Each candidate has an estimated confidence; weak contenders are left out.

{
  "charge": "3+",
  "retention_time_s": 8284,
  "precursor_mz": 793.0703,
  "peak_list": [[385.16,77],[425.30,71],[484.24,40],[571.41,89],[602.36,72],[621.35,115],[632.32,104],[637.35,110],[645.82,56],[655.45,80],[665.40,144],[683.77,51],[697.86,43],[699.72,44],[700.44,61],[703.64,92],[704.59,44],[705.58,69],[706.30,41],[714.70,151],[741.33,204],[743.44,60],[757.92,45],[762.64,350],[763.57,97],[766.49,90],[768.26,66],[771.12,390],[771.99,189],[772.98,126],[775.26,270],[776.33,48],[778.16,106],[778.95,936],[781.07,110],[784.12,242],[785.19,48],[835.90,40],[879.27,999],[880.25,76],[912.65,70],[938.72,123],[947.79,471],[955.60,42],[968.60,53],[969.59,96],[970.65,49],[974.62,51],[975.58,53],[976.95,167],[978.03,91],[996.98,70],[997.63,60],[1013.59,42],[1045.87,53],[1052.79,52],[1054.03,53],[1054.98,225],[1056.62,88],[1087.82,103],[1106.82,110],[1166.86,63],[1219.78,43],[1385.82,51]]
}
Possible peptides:
- (carb)-LLDVHPQGAISFSGKFPDMFK (confidence 80%)
Fragment matches:
425.30 y3
637.35 y5
912.65 y7
969.59 y8
1056.62 y9
602.36 y10^2
645.82 y11^2
879.27 y16^2
947.79 y17^2
632.32 y17^3
996.98 y18^2
665.40 y18^3
1054.98 y19^2
703.64 y19^3
741.33 y20^3
385.16 b3
484.24 b4
621.35 b5
974.62 b9
1087.82 b10
976.95 b18^2
938.72 y17-H2O^2
700.44 b6-H2O
766.49 y14^2 or y6-H2O
970.65 y8 isotope

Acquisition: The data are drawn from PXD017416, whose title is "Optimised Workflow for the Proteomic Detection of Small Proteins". This sample is of Bacillus subtilis subsp. subtilis str. 168 origin. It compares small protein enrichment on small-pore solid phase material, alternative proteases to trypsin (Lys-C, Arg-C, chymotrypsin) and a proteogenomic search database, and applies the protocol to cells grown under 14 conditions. The proteins underwent trypsin digestion. Fragmentation = CID. MS2 resolution: low (0.5 m/z tolerance).